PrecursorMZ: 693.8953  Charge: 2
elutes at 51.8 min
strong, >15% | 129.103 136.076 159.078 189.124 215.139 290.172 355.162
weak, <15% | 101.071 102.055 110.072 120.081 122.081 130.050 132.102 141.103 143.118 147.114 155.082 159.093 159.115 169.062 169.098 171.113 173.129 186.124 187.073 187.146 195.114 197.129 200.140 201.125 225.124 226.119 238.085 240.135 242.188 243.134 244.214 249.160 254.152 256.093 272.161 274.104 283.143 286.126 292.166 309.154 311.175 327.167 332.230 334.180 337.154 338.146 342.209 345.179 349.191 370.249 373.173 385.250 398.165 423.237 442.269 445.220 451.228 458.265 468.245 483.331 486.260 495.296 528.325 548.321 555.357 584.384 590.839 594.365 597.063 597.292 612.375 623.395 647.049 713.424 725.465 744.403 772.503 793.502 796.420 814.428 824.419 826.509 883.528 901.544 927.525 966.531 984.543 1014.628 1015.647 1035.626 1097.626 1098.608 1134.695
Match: EGSVLEKALGLTGL
Confidence: 99%
Modified residues: none
Elemental formula: C61H107N15O21
Backbone bonds with an ion: 11 of 13
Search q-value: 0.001
Organism: Diaphorina citri
Precursor neutral mass: 1385.776 Da
Order not shown by the fragments: E1-G2, K7-A8
Annotation: 132.10 = y1 | 189.12 = y2 | 290.17 = y3 | 772.50 = y8 | 901.54 = y9 | 1014.63 = y10 | 187.07 = b2 | 274.10 = b3 | 373.17 = b4 | 486.26 = b5 | 814.43 = b8 | 927.53 = b9 | 984.54 = b10 | 1097.63 = b11 | 171.11 = y2-H2O | 272.16 = y3-H2O | 385.25 = y4-H2O | 442.27 = y5-H2O | 555.36 = y6-H2O | 883.53 = y9-H2O | 169.06 = b2-H2O | 256.09 = b3-H2O | 355.16 = b4-H2O | 468.25 = b5-H2O | 597.29 = b6-H2O | 796.42 = b8-H2O | 966.53 = b10-H2O | 590.84 = b12-H2O(2+) | 102.06 = a1 | 159.08 = a2 | 345.18 = a4 | 458.27 = a5 | 370.25 = int(KALG)

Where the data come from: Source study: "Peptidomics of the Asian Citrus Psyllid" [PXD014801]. The sample is from Diaphorina citri. The study develops methods to extract endogenous peptides from the Asian citrus psyllid, the insect vector of the bacteria causing Huanglongbing, and describes its native peptidome with a focus on candidate neuropeptides. Phenol, chloroform/methanol and TCA/acetone extraction methods were compared. The peptides were not produced by a protease digestion step. MS/MS acquired on Orbitrap Fusion Lumos.